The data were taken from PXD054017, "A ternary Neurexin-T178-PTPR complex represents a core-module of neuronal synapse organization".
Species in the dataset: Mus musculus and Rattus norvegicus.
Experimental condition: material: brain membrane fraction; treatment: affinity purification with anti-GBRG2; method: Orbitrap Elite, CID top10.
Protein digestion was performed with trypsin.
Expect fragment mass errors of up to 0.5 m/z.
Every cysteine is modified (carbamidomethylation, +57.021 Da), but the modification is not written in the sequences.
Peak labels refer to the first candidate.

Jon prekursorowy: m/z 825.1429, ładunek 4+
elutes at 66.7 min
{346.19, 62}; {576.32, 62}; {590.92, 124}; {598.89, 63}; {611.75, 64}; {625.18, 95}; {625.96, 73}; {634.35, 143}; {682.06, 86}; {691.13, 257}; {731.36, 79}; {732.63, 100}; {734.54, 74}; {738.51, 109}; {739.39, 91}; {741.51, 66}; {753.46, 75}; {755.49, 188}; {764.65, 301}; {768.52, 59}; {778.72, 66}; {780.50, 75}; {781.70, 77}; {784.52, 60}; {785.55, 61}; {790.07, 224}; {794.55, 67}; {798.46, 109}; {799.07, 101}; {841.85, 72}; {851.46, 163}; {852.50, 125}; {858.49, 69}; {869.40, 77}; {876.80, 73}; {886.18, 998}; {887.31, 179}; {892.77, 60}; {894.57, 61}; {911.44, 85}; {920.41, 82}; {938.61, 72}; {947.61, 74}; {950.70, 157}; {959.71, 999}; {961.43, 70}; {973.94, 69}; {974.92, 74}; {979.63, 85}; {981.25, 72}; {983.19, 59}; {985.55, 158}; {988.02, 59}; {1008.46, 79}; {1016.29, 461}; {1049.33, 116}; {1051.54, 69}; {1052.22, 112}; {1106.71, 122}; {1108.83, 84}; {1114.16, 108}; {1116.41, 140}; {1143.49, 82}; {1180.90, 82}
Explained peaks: 734.54 y6+, 886.18 y14++, 959.71 y15++ +F, 1016.29 y16++ +L, 1116.41 y18++ +EA, 1180.90 y19++ +E, 780.50 b8+, 851.46 b9+ +A, 938.61 b10+ +S, 598.89 b12++ +EE, 764.65 b15++ +ALF, 1108.83 b20++, 950.70 y15-H2O++, 920.41 b10-H2O+, 1049.33 b11-H2O+, 682.06 b14-H2O++, 755.49 b15-H2O++
Candidates, best first:
  HVEGQSAAASEEALFPFCREPSYFEIPTK (secure, 99%)
Formula: C148H217N37O47S | Monoisotopic mass: 3296.5448 Da | Precursor neutral mass: 3296.542 Da | Order taken from the database: H1-A8, P16-E20, P21-Y23, F24-K29